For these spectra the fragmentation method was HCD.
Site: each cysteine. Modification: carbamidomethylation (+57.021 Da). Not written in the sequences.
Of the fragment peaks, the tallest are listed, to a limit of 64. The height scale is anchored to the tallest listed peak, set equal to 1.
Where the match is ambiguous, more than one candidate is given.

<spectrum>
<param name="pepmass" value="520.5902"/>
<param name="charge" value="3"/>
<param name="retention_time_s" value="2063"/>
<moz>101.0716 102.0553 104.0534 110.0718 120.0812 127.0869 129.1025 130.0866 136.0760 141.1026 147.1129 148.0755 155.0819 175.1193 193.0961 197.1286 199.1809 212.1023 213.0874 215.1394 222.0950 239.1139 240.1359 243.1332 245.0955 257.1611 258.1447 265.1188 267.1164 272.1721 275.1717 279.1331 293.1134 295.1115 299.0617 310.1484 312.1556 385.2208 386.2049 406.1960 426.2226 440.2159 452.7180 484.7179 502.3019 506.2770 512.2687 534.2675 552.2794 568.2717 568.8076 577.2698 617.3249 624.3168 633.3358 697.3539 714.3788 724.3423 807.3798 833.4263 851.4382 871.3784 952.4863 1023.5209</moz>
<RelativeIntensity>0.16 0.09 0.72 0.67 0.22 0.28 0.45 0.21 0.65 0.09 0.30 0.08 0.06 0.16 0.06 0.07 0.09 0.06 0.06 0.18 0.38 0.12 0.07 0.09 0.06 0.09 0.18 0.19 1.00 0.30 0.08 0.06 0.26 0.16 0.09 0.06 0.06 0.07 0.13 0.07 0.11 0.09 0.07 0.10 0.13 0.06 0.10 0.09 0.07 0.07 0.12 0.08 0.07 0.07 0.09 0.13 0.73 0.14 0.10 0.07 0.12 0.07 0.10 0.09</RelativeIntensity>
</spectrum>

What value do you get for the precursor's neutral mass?
1558.749 Da = 3 × (m/z − 1.00728).

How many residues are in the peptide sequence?
13 residues long.

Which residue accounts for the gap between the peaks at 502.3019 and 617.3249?
Observed difference: 115.0230. Matching residue: aspartate (D). Residue mass: 115.0269.

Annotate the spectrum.
101.0716 Q immonium, 102.0553 E immonium, 104.0534 M immonium, 110.0718 H immonium, 129.1025 y1-H2O, 130.0866 y1-NH3, 136.0760 Y immonium, 147.1129 y1, 213.0874 internal PD, 215.1394 internal EL-CO, 239.1139 internal TH, 243.1332 internal EL, 257.1611 y2-H2O, 258.1447 y2-NH3, 265.1188 internal YE-CO, 267.1164 a2, 275.1717 y2, 293.1134 internal YE, 295.1115 b2, 312.1556 internal PDV, 385.2208 y3-H2O, 386.2049 y3-NH3, 406.1960 internal YEL, 426.2226 y7++, 440.2159 internal PDVQ, 502.3019 y4, 512.2687 y9++, 568.2717 internal PDVQQ, 568.8076 y10++, 617.3249 y5, 697.3539 y6-NH3, 714.3788 y6, 833.4263 y7-H2O, 851.4382 y7, 952.4863 y8, 1023.5209 y9

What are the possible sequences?
MYELATHPDVQQK
Certainty: almost certain